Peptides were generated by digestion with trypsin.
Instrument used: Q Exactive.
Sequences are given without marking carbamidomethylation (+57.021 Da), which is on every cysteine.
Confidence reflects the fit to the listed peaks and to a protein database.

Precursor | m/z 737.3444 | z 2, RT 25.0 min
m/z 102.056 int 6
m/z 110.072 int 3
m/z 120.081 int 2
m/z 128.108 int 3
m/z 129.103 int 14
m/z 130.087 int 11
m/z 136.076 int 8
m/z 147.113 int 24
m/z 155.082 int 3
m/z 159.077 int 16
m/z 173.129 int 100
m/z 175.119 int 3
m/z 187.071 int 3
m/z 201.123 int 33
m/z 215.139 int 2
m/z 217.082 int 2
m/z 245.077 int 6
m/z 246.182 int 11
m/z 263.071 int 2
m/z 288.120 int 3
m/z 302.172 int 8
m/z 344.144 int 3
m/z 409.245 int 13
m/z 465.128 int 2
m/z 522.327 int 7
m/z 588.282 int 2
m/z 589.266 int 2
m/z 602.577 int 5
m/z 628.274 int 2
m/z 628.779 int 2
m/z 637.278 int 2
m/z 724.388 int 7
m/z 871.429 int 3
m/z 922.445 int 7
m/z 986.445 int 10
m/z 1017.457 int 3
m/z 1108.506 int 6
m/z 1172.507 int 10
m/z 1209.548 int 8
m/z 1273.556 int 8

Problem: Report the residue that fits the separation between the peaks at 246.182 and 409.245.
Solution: Observed difference: 163.063. Matching residue: tyrosine (Y). Residue mass: 163.063.

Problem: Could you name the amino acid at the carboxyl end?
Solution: Lysine, K.

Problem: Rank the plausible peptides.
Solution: SITGEDM[Oxidation]SDIYVK (near certain)

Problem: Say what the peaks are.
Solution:
ion	m/z
imm(E)	102.056
y(1)-H2O	129.103
y(1)-NH3	130.087
imm(Y)	136.076
y(1)	147.113
internal TG	159.077
a(2)	173.129
internal GE	187.071
b(2)	201.123
internal IT	215.139
internal ED-CO	217.082
internal ED	245.077
y(2)	246.182
internal DM[Oxidation]	263.071
internal TGE	288.120
b(3)	302.172
y(3)	409.245
internal DM[Oxidation]SD	465.128
y(4)	522.327
y(11)-H2O++	628.274
y(11)-NH3++	628.779
y(11)++	637.278
y(6)	724.388
y(7)	871.429
y(8)	986.445
y(10)	1172.507
y(11)	1273.556

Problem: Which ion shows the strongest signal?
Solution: m/z: 173.129 | Ion: a(2) | Description: the first 2 residues (SI), charge 1+, minus CO

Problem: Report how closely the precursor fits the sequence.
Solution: Theoretical m/z = 737.3425, thus error = +2.6 ppm.

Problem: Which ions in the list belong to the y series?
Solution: y1, y2, y3, y4, y6, y7, y8, y10 and y11.

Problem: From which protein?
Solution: Myoferlin (Myof, Q69ZN7), residues 1793 to 1805.